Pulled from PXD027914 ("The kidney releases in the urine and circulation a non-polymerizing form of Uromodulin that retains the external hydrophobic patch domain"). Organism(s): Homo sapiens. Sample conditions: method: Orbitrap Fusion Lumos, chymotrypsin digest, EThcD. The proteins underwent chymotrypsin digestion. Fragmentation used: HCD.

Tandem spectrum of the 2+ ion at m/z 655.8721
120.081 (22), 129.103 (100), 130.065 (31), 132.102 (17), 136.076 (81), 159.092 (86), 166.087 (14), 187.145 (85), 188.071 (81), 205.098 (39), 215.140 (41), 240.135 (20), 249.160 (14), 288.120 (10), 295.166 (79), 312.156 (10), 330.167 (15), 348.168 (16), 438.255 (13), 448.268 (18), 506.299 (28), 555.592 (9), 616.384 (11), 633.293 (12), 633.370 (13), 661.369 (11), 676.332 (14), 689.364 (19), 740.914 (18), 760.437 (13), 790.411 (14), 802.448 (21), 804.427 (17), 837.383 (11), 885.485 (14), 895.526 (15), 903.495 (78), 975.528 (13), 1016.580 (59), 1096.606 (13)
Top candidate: ITDAFQKVIYL (near certain, 99%)
Formula: C63H99N13O17; Theoretical neutral mass: 1309.7282 Da; Share of listed intensity explained: 46%; Backbone bonds with an ion: 7 of 10; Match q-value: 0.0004; Taxon: Homo sapiens; Peptide ends: one end was not made by the enzyme; Residues whose order the peaks leave open: I1-T2, A4-Q6
Explained peaks: 132.102 is y1 | 295.166 is y2 | 1096.606 is y9 | 215.140 is b2 | 330.167 is b3 | 676.332 is b6 | 804.427 is b7 | 903.495 is b8 | 1016.580 is b9 | 312.156 is b3-H2O | 885.485 is b8-H2O | 187.145 is a2 | 288.120 is int(TDA) | 120.081 is F immonium | 136.076 is Y immonium